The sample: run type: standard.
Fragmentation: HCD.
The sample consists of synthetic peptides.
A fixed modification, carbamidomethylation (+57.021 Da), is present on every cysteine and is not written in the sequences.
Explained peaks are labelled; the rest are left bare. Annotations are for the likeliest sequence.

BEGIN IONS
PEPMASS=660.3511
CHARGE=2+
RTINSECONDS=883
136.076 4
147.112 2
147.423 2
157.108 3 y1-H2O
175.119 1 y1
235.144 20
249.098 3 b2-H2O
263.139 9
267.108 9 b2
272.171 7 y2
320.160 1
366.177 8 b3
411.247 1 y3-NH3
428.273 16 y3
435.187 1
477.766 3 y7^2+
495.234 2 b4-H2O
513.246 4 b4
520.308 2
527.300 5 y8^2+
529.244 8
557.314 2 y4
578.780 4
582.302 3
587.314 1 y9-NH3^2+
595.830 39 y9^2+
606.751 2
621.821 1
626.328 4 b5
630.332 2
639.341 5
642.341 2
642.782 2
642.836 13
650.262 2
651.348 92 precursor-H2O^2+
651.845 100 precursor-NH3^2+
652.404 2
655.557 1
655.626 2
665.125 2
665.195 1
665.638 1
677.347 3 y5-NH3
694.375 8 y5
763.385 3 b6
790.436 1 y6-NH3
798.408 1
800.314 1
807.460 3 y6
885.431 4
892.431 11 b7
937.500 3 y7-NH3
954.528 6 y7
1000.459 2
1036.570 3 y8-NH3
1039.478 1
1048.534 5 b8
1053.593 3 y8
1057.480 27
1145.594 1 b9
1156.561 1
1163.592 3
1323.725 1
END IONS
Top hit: EHVFIHERPR
How sure: 0.99
Calculated monoisotopic mass: 1318.6895 Da | Mass error: -1.4 ppm | Bonds covered: 9 of 9 | Order not fixed by the main ion series: none